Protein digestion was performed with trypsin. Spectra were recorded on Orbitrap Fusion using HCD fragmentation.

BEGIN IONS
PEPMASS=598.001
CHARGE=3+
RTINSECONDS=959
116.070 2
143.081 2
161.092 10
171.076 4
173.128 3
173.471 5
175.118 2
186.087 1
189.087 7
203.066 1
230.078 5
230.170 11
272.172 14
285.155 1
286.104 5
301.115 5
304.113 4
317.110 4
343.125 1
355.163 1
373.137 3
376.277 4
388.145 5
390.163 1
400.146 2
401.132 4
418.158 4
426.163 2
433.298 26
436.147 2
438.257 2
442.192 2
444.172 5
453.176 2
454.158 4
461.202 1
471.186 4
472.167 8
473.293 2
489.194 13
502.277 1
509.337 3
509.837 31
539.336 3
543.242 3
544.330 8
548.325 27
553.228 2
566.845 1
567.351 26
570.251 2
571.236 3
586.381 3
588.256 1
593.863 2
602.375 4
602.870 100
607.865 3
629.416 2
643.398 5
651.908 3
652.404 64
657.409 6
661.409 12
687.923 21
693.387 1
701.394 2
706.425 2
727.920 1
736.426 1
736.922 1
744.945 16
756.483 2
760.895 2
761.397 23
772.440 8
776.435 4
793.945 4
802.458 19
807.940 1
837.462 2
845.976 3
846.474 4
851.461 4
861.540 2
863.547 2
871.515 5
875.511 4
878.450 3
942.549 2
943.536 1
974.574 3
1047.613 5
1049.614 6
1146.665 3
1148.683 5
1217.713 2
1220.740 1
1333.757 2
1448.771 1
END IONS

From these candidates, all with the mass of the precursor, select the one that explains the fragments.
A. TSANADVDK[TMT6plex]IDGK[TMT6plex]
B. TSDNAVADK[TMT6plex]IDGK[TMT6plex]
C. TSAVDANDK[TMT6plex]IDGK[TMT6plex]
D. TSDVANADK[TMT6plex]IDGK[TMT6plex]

Choice B, TSDNAVADK[TMT6plex]IDGK[TMT6plex]. How many b and y ions does each candidate match? 9 for A, 16 for B, 9 for C and 13 for D.

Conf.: high
Peak assignments: {"y1": 376.277, "y2": 433.298, "y3": 548.325, "y4": 661.409, "y5++": 509.837, "y6++": 567.351, "y7++": 602.870, "y8++": 652.404, "y9++": 687.923, "y10++": 744.945, "y11++": 802.458, "y12++": 845.976, "b2": 189.087, "b3": 304.113, "b4": 418.158, "b5": 489.194, "y4-H2O": 643.398, "y7-H2O++": 593.863, "y10-NH3++": 736.426, "y11-NH3++": 793.945, "y12-NH3++": 837.462, "b2-H2O": 171.076, "b3-H2O": 286.104, "b4-H2O": 400.146, "b4-NH3": 401.132, "b5-H2O": 471.186, "b5-NH3": 472.167, "b6-H2O": 570.251, "b6-NH3": 571.236, "a2": 161.092, "a4": 390.163, "a5": 461.202, "internal NA": 186.087, "internal SD": 203.066, "internal DN": 230.078, "internal NAV": 285.155, "internal DNA": 301.115, "internal SDN": 317.110, "internal SDNA": 388.145, "internal DK[TMT6plex]": 473.293, "internal ADK[TMT6plex]": 544.330, "internal DK[TMT6plex]I": 586.381, "intact tag": 230.170, "y10-NH3++ isotope": 736.922, "y12++ isotope": 846.474}